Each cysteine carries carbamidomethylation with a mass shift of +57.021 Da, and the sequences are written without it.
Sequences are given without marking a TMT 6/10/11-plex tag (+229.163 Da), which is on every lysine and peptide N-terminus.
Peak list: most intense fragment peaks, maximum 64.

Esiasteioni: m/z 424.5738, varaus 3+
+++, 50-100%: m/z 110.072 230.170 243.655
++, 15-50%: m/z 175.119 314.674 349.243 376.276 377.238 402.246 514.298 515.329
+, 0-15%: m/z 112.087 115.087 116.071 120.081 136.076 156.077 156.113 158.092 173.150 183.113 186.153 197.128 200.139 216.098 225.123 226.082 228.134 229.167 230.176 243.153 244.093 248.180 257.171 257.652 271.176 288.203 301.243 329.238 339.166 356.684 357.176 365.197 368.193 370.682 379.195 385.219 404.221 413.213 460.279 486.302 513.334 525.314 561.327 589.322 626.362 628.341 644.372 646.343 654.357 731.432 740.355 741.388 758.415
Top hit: FHNELNLR
Estimated confidence: 99%
Competing matches: none in contention
Mass error: +0.8 ppm | Intensity explained: 71% | Bonds covered: 7 of 7 | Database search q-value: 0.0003 | Observed mass: 1270.700 Da
Peaks accounted for:
* 110.072 = imm(H)
* 112.087 = imm(R-NH3)
* 120.081 = imm(F)
* 158.092 = y_1-NH3+
* 175.119 = y_1+
* 200.139 = int LN-CO
* 216.098 = int NE-CO
* 226.082 = int NE-H2O
* 228.134 = int LN
* 230.170 = tag ion
* 244.093 = int NE
* 257.652 = b_2++
* 271.176 = y_2-NH3+
* 288.203 = y_2+
* 314.674 = b_3++
* 339.166 = int NEL-H2O
* 349.243 = a_1+
* 357.176 = int NEL
* 370.682 = b_4-NH3++
* 377.238 = b_1+
* 379.195 = b_4++
* 385.219 = y_3-NH3+
* 402.246 = y_3+
* 486.302 = a_2+
* 514.298 = b_2+
* 515.329 = y_4+
* 626.362 = y_5-H2O+
* 628.341 = b_3+
* 644.372 = y_5+
* 740.355 = b_4-NH3+
* 741.388 = y_6-NH3+
* 758.415 = y_6+

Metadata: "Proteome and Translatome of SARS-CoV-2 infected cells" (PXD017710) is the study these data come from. Taxonomy: Homo sapiens. Sample details: run type: fraction series; material: cells; fraction: 5. The proteins underwent trypsin digestion. Mass spectrometer: Q Exactive HF. Fragmentation method: HCD.